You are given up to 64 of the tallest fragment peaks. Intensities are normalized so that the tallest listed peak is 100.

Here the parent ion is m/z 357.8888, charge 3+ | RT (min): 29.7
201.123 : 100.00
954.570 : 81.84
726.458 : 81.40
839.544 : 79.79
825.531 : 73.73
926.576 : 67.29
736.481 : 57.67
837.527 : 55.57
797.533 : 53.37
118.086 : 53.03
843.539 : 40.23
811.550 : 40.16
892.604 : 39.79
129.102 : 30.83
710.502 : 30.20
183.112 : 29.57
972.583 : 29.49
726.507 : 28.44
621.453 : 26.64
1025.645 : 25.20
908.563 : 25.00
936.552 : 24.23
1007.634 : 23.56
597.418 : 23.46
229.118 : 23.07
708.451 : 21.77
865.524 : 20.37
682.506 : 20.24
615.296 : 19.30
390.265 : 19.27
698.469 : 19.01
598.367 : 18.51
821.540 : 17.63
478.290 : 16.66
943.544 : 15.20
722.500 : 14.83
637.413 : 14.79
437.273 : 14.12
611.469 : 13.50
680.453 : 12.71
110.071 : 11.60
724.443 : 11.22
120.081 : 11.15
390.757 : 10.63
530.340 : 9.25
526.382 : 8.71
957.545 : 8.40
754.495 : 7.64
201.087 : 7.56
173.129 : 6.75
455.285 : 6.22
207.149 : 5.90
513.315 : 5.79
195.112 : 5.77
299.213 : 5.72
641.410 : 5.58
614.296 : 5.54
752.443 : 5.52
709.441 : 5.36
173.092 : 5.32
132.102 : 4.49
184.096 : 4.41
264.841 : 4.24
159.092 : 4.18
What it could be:
* KRKIALEDV (prob. 80%)
* KLKRAVEEV (prob. 10%)
* DLKRKLAEV (prob. 10%)
Assignments for the first candidate: 954.57 [b8], 839.54 [b7], 926.58 [a8], 118.09 [y1], 811.55 [a7], 710.50 [b6], 936.55 [b8-H2O], 597.42 [b5], 682.51 [a6], 821.54 [b7-H2O], 526.38 [b4], 299.21 [b5++]

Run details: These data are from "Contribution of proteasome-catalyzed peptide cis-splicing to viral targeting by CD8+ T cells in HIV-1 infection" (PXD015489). Source organism: Homo sapiens. The sample: strain: C8166; material: T cell line cells; treatment: uninfected; extract: HLA class I-bound peptides (W6/32 immunoprecipitation). Note that the peptides were measured with no protease digestion. MS instrument: Orbitrap Fusion Lumos.